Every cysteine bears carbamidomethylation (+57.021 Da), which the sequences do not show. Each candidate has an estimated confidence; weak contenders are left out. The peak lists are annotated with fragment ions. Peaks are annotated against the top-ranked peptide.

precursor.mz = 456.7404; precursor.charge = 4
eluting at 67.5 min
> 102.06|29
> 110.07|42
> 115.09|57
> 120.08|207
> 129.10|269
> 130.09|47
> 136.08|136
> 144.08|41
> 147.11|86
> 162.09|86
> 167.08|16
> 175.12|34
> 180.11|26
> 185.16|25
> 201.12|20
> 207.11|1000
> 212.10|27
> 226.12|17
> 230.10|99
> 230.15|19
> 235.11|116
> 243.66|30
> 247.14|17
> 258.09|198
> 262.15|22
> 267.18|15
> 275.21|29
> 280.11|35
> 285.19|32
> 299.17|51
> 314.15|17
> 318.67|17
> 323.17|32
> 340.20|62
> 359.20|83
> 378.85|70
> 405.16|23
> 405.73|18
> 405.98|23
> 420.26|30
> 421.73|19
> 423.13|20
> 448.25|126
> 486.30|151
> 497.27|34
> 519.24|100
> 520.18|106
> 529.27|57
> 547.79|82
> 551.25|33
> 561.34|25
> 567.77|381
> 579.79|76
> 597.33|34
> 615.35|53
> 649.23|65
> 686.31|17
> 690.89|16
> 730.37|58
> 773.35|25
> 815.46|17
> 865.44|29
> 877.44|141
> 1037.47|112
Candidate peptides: none found
Neutral mass: 1822.932 Da

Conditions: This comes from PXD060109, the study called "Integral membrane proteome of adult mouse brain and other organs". Material from Mus musculus was analysed. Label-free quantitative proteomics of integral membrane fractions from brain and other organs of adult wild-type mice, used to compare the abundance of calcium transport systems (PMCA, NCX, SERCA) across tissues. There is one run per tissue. Experimental condition: genotype: wild type; material: kidney; extract: integral membrane fraction (carbonate-extracted); time: adult. Proteins were cut into peptides with trypsin.